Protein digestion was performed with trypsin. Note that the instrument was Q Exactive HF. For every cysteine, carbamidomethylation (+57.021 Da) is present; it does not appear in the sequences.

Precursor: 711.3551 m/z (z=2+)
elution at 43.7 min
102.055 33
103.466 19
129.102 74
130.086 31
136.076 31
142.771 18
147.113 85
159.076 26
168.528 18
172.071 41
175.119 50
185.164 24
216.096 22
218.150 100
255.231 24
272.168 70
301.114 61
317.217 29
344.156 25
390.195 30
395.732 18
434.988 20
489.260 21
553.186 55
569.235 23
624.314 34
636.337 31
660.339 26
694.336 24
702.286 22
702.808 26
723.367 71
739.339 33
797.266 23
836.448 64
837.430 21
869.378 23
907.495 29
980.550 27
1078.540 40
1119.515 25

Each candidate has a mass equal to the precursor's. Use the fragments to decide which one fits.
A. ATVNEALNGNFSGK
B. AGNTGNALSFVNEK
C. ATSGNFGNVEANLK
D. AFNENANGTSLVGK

Best fit: B
Count of matched b and y ions: 1 for A, 9 for B, 1 for C and 2 for D.

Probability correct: 0.99
Matched peaks:
102.06	imm(E)
129.10	y1-H2O
130.09	y1-NH3
147.11	y1
344.16	b4
390.20	y3
489.26	y4
569.24	b7-NH3
636.34	y5
723.37	y6
836.45	y7
907.50	y8
1078.54	y10